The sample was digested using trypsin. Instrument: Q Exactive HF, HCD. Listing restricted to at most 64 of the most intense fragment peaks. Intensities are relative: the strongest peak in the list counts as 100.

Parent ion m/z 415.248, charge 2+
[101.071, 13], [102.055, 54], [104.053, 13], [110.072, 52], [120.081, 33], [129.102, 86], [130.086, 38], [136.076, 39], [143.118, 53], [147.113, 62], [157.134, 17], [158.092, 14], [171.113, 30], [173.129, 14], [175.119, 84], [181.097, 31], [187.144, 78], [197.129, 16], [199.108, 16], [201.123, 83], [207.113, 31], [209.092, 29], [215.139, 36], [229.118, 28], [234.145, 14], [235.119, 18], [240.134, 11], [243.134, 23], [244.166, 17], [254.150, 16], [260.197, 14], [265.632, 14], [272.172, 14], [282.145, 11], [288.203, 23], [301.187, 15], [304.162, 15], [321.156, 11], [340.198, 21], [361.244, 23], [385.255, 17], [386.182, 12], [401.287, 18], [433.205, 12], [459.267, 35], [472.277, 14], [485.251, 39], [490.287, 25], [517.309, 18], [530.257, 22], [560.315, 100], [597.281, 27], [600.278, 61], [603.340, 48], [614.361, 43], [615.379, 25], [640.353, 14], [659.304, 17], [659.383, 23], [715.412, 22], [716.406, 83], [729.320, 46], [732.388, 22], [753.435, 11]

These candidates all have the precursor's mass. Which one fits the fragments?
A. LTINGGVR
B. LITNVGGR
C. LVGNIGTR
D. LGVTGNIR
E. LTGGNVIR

(D)
b and y ions matched to peaks: 3 for A, 2 for B, 3 for C, 7 for D and 4 for E.

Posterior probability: 0.99
Fragment matches:
ion	m/z
a2	143.118
y1-NH3	158.092
b2	171.113
y1	175.119
y2	288.203
y4	459.267
y5	560.315
y6	659.383
y7	716.406